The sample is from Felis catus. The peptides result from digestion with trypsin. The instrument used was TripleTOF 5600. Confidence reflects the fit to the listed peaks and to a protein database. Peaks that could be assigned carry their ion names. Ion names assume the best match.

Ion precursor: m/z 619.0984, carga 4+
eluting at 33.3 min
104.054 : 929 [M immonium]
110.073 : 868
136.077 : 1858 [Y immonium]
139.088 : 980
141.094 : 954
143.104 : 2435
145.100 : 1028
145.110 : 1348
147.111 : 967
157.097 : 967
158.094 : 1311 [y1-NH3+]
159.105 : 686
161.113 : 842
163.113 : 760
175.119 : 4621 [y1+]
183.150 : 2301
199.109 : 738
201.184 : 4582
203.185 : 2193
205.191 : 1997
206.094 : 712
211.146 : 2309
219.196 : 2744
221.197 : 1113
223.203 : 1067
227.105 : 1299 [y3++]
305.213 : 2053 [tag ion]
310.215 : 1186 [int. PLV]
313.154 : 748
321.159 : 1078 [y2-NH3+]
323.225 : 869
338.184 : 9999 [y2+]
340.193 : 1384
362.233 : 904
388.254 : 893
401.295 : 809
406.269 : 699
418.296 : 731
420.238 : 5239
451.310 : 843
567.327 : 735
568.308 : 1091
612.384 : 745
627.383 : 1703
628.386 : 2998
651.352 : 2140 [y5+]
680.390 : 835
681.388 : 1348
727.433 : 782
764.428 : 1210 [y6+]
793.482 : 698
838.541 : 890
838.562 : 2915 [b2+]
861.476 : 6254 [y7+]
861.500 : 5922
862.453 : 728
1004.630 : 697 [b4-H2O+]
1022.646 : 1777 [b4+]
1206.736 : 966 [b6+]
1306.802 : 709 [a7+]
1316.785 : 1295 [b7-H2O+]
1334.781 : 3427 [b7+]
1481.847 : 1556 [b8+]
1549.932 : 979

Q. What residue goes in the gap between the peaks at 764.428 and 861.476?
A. The gap equals 97.048 and corresponds to proline (P), which has a residue mass of 97.053.

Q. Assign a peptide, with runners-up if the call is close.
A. (+304.21)-TK(+304.21)PSPSQFMPLVVDYR
Conf.: 99%

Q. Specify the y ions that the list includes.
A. y1, y2, y3, y5, y6 and y7.